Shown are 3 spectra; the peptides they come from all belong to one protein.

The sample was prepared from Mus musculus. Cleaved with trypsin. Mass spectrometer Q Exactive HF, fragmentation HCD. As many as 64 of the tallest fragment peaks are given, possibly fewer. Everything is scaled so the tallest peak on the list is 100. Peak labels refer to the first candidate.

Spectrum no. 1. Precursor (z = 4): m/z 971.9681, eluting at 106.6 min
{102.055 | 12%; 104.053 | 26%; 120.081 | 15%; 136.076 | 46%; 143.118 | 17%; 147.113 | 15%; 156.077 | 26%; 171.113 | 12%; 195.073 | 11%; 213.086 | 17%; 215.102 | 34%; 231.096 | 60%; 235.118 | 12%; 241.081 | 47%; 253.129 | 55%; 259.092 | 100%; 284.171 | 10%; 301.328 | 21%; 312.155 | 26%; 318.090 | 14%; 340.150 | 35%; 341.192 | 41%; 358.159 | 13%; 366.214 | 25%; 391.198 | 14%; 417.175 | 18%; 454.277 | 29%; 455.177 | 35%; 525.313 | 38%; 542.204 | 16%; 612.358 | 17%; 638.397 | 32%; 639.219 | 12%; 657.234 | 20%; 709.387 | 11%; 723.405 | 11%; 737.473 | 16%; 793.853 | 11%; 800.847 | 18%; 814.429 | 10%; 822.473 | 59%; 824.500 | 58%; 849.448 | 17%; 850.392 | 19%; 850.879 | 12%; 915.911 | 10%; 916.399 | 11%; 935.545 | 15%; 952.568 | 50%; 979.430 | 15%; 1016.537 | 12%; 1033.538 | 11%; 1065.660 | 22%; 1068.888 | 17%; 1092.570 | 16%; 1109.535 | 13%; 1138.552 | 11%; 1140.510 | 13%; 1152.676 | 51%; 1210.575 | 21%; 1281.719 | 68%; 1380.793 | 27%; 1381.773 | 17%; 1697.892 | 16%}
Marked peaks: 147.113 y1, 284.171 y2, 341.192 y3, 454.277 y4, 525.313 y5, 638.397 y6, 737.473 y7, 824.500 y8, 952.568 y9, 1065.660 y10, 1152.676 y11, 1281.719 y12, 1380.793 y13, 1697.892 y16, 849.448 y16^2+, 259.092 b2, 358.159 b3, 916.399 b8, 979.430 b18^2+, 935.545 y9-17, 241.081 b2-18, 340.150 b3-18, 455.177 b4-18, 542.204 b5-18, 657.234 b6-18, 102.055 a1, 231.096 a2, 143.118 internal VA-28, 171.113 internal VA, 215.102 internal VD, 104.053 immonium M
Interpretation: EEVDSDIQNLSHVTSACEMVADMVESLQSVLALGHK, 0.99

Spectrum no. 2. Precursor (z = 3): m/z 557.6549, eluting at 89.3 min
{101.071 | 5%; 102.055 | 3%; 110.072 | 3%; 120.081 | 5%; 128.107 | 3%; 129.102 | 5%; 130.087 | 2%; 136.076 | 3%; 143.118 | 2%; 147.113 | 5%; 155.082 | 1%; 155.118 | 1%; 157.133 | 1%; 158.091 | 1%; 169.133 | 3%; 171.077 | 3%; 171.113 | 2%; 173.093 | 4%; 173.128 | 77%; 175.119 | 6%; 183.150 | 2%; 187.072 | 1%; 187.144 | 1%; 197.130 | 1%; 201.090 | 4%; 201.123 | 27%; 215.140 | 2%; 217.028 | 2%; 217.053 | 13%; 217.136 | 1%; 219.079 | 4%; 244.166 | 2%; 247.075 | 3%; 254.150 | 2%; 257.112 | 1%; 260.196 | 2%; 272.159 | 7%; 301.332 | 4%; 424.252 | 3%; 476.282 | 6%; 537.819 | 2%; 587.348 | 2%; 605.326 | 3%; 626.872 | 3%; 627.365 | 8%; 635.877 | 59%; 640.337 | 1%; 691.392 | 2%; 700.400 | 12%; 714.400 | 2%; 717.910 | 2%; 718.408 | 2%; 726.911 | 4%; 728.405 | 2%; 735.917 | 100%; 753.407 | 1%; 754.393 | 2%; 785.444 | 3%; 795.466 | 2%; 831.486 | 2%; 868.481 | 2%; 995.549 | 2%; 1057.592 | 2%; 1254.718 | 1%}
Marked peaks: 175.119 y1, 476.282 y4, 605.326 y5, 718.408 y6, 831.486 y7, 537.819 y9^2+, 587.348 y10^2+, 635.877 y11^2+, 700.400 y12^2+, 735.917 y13^2+, 785.444 y14^2+, 201.123 b2, 272.159 b3, 158.091 y1-17, 1057.592 y9-17, 626.872 y11-18^2+, 627.365 y11-17^2+, 691.392 y12-18^2+, 726.911 y13-18^2+, 254.150 b3-18, 173.128 a2, 244.166 a3, 143.118 internal VA-28, 169.133 internal PV-28, 171.113 internal VA, 187.144 internal TL-28, 197.130 internal PV, 215.140 internal TL, 102.055 immonium E
Interpretation: TVAEPVSRLLESTLR, 0.99

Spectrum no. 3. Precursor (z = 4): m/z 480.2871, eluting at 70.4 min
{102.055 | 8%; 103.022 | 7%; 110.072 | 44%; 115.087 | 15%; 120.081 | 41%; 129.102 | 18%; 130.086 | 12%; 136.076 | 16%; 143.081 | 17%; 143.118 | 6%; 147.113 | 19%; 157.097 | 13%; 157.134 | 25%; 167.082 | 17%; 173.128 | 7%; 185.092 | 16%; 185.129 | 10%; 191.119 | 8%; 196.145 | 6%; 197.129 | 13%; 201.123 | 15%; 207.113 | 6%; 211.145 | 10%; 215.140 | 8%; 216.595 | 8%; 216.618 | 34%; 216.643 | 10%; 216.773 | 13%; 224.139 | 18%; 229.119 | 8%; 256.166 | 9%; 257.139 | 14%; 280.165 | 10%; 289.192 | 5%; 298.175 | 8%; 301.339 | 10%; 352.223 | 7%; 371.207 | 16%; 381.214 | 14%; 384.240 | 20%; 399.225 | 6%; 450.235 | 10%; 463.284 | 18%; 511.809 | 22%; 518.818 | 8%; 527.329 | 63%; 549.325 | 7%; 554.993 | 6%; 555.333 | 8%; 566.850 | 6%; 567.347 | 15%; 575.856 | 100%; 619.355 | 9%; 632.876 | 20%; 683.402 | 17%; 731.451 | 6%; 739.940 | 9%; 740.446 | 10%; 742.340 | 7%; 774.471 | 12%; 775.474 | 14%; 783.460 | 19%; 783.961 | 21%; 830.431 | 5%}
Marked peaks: 147.113 y1, 527.329 y9^2+, 575.856 y10^2+, 384.240 y10^3+, 632.876 y11^2+, 683.402 y12^2+, 739.940 y13^2+, 783.460 y14^2+, 554.993 y15^3+, 143.081 b2, 256.166 b3, 129.102 y1-18, 130.086 y1-17, 518.818 y9-17^2+, 566.850 y10-18^2+, 567.347 y10-17^2+, 115.087 a2, 280.165 internal LPS-18, 298.175 internal LPS, 399.225 internal PSLT, 555.333 y15^3+ isotope, 740.446 y13^2+ isotope, 783.961 y14^2+ isotope
Interpretation: AALPSLTNPPSLSPIRRK, 0.99

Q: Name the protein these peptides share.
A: Huntingtin (Htt, P42859).